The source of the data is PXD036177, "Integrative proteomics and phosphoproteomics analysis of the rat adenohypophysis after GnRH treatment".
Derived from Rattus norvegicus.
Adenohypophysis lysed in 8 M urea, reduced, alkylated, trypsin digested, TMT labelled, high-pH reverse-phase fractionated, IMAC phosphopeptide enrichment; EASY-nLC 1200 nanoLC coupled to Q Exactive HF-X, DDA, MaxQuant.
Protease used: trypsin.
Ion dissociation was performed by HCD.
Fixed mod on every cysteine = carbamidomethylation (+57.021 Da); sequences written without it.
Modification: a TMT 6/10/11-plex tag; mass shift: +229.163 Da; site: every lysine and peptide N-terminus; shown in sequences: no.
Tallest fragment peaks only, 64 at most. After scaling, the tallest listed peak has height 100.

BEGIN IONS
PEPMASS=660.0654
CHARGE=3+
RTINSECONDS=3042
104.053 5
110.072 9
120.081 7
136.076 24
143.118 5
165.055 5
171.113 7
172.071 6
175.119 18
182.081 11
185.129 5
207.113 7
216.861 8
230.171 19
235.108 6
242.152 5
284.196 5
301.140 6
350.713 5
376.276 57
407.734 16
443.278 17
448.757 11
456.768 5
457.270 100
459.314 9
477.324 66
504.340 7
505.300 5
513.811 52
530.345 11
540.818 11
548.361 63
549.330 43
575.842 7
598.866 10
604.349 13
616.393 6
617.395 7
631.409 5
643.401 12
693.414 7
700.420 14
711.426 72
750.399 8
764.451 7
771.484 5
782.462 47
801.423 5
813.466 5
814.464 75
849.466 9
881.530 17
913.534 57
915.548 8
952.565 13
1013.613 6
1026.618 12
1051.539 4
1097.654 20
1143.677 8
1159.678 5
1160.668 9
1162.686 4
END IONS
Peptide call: NVSLGNVLAVAYATK
Conf.: 0.99
Other candidates: nothing close
Modifications: only the fixed ones
Elemental formula: C84[13C]8H154N20[15N]2O25
Monoisotopic mass: 1977.1665 Da
Precursor error: +4.0 ppm
Intensity explained: 59%
Identified fragments: 814.464 (b6), 711.426 (y4), 477.324 (y2), 548.361 (y3), 376.276 (y1), 913.534 (b7), 782.462 (y5), 136.076 (immonium Y), 1097.654 (b9), 230.171 (tag ion), 881.530 (y6), 443.278 (b2), 700.420 (b5), 952.565 (y7), 643.401 (b4), 1026.618 (b8), 459.314 (y2-H2O), 171.113 (int(LG)), 693.414 (y4-H2O), 207.113 (int(AY-CO)), 764.451 (y5-H2O), 235.108 (int(AY)), 172.071 (int(GN)), 143.118 (int(LG-CO)), 242.152 (int(AVA)), 185.129 (int(LA)), 284.196 (int(VLA))